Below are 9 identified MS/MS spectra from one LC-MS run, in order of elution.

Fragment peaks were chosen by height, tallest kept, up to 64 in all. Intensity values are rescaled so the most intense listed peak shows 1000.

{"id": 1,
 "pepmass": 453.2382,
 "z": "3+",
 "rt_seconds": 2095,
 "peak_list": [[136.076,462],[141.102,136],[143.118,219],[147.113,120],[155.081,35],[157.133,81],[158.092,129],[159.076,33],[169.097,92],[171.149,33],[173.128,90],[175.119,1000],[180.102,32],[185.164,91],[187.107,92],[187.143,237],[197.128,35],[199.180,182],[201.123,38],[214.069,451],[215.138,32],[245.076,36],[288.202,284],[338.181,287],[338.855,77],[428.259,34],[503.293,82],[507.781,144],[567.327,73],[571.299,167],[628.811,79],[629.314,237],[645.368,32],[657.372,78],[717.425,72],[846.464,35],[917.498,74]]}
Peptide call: EDVPAETIAKER [99%]
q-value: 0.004
Annotation:
- y1-NH3, 158.092
- y1, 175.119
- b2, 245.076
- y9+++, 338.855
- y4, 503.293
- y9++, 507.781
- y6, 717.425
- y7, 846.464
- y8, 917.498

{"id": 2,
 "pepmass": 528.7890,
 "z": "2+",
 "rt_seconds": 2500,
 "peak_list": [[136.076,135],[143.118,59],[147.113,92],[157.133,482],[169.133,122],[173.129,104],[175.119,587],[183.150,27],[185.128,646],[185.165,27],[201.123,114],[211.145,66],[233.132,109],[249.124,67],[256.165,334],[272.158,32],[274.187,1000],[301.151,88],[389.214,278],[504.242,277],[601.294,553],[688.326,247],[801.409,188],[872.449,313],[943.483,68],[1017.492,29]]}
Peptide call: LAALSPDDVR [99%]
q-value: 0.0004
Annotation:
- a2, 157.133
- int. LS-CO, 173.129
- y1, 175.119
- b2, 185.128
- int. LS, 201.123
- b3, 256.165
- int. ALS, 272.158
- y2, 274.187
- y5++, 301.151
- y3, 389.214
- y4, 504.242
- y5, 601.294
- y6, 688.326
- y7, 801.409
- y8, 872.449
- y9, 943.483

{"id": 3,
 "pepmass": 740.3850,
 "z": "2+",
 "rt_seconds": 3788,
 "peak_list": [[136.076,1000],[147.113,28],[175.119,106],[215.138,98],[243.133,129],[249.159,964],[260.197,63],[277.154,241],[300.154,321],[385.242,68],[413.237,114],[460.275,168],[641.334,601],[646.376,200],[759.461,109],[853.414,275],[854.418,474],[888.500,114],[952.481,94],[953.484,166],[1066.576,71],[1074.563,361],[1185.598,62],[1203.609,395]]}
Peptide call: YLEGEELSVAELK [99%]
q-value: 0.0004
Annotation:
- immonium Y, 136.076
- y1, 147.113
- int. LE-CO, 215.138
- int. LE, 243.133
- a2, 249.159
- y2, 260.197
- b2, 277.154
- int. LEG, 300.154
- int. VAEL, 413.237
- y4, 460.275
- y6, 646.376
- y7, 759.461
- y8, 888.500
- y10, 1074.563
- y11-H2O, 1185.598
- y11, 1203.609

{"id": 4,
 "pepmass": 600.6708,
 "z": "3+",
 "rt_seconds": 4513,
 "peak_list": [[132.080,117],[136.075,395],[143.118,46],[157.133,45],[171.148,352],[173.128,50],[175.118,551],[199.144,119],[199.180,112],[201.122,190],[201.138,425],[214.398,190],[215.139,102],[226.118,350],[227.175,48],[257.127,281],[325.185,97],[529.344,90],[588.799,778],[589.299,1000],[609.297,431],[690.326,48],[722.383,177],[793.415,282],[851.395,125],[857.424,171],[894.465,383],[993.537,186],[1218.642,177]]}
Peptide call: VVAGVGVPQVTAIYEAAR [90%]
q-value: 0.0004
Annotation:
- immonium Y, 136.075
- a2, 171.148
- int. VT-CO, 173.128
- y1, 175.118
- b2, 199.144
- int. VT, 201.122
- int. PQ, 226.118
- int. VPQ, 325.185
- y5, 609.297
- y6, 722.383
- y7, 793.415
- y8, 894.465
- y9, 993.537
- y11, 1218.642

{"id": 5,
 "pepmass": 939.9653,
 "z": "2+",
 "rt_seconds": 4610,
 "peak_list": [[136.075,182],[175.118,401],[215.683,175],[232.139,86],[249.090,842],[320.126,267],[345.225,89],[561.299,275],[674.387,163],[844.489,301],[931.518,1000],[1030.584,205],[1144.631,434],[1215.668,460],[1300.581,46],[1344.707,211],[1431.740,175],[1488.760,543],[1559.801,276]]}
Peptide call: M(+15.99)TAAGSEANVSGLLSELGR [99%]
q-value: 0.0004
Annotation:
- y1, 175.118
- y2, 232.139
- b2, 249.090
- b3, 320.126
- y3, 345.225
- y5, 561.299
- y6, 674.387
- y8, 844.489
- y9, 931.518
- y10, 1030.584
- y11, 1144.631
- y12, 1215.668
- y13, 1344.707
- y14, 1431.740
- y15, 1488.760
- y16, 1559.801

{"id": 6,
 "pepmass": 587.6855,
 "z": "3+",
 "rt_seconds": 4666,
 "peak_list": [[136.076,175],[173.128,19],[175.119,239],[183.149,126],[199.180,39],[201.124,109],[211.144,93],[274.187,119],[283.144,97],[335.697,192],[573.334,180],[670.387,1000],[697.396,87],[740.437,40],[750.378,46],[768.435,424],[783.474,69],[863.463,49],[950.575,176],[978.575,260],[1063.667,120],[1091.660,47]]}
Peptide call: AALRDAVAPLLPGLEVR [90%]
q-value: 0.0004
Annotation:
- y1, 175.119
- int. PL-CO, 183.149
- int. PL, 211.144
- y2, 274.187
- y6++, 335.697
- y5, 573.334
- y6, 670.387
- b7, 697.396
- a8, 740.437
- b8, 768.435
- y7, 783.474
- a10, 950.575
- b10, 978.575
- a11, 1063.667
- b11, 1091.660

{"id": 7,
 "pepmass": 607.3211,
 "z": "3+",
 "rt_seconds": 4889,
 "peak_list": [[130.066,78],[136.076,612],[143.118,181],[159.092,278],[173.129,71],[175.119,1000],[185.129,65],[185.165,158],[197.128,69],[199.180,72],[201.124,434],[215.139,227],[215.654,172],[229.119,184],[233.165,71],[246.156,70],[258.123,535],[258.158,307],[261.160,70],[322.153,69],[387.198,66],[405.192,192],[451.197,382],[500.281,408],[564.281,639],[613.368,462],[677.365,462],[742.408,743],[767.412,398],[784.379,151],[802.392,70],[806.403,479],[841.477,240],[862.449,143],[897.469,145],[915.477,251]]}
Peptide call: EKGLTGESLVELLEM(+15.99)R [99%]
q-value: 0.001
Annotation:
- y1, 175.119
- y2-CH4SO, 258.158
- y2, 322.153
- y3-CH4SO, 387.198
- y3, 451.197
- y4-CH4SO, 500.281
- y4, 564.281
- y5-CH4SO, 613.368
- y5, 677.365
- y6-CH4SO, 742.408
- b8-H2O, 784.379
- b8, 802.392
- y6, 806.403
- y7-CH4SO, 841.477
- b9-H2O, 897.469
- b9, 915.477

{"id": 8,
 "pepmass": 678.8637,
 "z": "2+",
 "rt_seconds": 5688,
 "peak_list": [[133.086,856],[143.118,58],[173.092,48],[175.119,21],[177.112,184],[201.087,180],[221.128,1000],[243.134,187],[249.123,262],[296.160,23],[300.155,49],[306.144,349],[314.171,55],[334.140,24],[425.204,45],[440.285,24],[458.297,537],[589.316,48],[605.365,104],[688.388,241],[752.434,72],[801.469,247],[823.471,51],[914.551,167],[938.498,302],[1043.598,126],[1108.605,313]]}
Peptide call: TFGIDAFFPTIK [99%]
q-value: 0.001
Annotation:
- a2, 221.128
- b2, 249.123
- int. IDA, 300.155
- b3, 306.144
- int. DAF, 334.140
- y4-H2O, 440.285
- y4, 458.297
- y5, 605.365
- y6, 752.434
- y7, 823.471
- y8, 938.498
- y10, 1108.605

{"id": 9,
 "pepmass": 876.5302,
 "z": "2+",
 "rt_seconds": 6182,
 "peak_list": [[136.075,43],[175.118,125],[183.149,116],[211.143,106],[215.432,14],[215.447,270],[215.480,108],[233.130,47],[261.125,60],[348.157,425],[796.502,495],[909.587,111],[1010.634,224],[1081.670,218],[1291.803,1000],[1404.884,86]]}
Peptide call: SLM(+15.99)LPIATLPAAGLLVR [90%]
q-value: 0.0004
Annotation:
- y1, 175.118
- int. LP-CO, 183.149
- int. LP, 211.143
- int. LM(+15.99)-CO, 233.130
- int. LM(+15.99), 261.125
- b3, 348.157
- y8, 796.502
- y9, 909.587
- y10, 1010.634
- y11, 1081.670
- y13, 1291.803
- y14, 1404.884

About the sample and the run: Ancient dental calculus from individuals at archaeological sites in the Eastern Eurasian steppe was analysed by shotgun proteomics to detect dietary milk proteins. The aim was to date the onset of ruminant and horse dairying across about 5000 years. The digestion used trypsin. The mass spectrometer was Q Exactive.